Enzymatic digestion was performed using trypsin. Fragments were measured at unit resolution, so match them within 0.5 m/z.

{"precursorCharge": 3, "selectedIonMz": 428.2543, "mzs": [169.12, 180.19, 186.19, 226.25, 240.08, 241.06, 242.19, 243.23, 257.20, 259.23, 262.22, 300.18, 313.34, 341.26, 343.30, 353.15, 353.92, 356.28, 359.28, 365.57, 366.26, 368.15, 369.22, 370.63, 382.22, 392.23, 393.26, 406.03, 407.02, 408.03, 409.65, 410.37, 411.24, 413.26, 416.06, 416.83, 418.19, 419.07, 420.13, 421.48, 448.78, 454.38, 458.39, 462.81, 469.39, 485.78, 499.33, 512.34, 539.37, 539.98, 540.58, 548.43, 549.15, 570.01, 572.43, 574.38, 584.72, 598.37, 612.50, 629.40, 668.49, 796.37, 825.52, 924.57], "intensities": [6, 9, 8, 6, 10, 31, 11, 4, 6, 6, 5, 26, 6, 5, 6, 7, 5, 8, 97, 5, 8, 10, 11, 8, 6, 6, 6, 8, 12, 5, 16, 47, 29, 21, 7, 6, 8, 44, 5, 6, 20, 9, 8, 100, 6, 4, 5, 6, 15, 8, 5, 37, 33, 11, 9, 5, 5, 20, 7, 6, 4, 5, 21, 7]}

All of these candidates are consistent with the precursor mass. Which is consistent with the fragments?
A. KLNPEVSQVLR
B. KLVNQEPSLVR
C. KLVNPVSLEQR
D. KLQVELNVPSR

D, peptide KLQVELNVPSR.

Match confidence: very high
Identified fragments:
mz,ion
462.81,b8++
359.28,y3
300.18,b5++
825.52,b7
413.26,b7++
598.37,b5
572.43,y5
180.19,y3++
458.39,y4
356.28,b6++
924.57,b8
469.39,b4
343.30,y6++
262.22,y2
341.26,y3-H2O